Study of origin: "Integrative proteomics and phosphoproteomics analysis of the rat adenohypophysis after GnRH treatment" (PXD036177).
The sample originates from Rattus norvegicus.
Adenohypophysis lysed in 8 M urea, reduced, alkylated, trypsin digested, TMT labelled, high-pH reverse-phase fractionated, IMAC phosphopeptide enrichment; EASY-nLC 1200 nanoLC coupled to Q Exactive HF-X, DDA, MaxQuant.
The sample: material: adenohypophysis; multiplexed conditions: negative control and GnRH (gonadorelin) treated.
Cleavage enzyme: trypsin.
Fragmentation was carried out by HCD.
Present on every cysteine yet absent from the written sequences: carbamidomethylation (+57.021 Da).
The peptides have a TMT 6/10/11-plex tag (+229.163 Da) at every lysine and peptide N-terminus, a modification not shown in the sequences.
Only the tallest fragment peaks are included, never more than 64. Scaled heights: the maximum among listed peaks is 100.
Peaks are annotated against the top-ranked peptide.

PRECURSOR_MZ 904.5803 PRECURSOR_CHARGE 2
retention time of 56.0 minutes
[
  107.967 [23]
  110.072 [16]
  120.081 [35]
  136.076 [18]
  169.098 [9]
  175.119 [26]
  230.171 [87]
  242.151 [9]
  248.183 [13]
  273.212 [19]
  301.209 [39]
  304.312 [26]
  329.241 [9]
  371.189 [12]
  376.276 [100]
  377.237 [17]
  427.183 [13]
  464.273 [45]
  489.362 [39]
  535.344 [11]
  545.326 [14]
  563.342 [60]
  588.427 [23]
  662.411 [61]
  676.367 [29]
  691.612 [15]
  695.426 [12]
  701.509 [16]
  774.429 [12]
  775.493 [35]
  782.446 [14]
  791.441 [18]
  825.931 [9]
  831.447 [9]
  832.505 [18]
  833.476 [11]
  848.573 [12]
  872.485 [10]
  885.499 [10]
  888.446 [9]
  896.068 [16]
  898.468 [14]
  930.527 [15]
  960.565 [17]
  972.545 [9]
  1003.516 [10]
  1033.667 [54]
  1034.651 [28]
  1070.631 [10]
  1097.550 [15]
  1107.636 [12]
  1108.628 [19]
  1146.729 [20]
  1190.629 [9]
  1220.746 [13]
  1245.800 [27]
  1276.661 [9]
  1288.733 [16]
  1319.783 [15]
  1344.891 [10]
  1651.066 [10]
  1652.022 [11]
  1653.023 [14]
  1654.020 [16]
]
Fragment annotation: y1+ +K 376.276, y2+ +L 489.362, y3+ +V 588.427, y4+ +L 701.509, y5+ +F 848.573, y7+ +GQ 1033.667, y8+ +L 1146.729, y9+ +V 1245.800, y10+ +V 1344.891, b1+ +A 301.209, b2+ +Y 464.273, b3+ +V 563.342, b4+ +V 662.411, b5+ +L 775.493, b6+ +G 832.505, b7+ +Q 960.565, b8+ +F 1107.636, b9+ +L 1220.746, b10+ +V 1319.783, b3-H2O+ 545.326, a1+ 273.212, a3+ 535.344, precursor-NH3++ 896.068, imm(F) 120.081, imm(Y) 136.076, whole tag 230.171
Possible peptides:
1) AYVVLGQFLVLK, confident, 99%
PTMs: only the fixed ones | Formula: C83[13C]8H148N16[15N]2O19 | Monoisotopic mass: 1807.1377 Da | Precursor mass error: +4.6 ppm | Matched intensity: 60% | Bonds covered: 11 of 11 | Residues the ladder does not order: none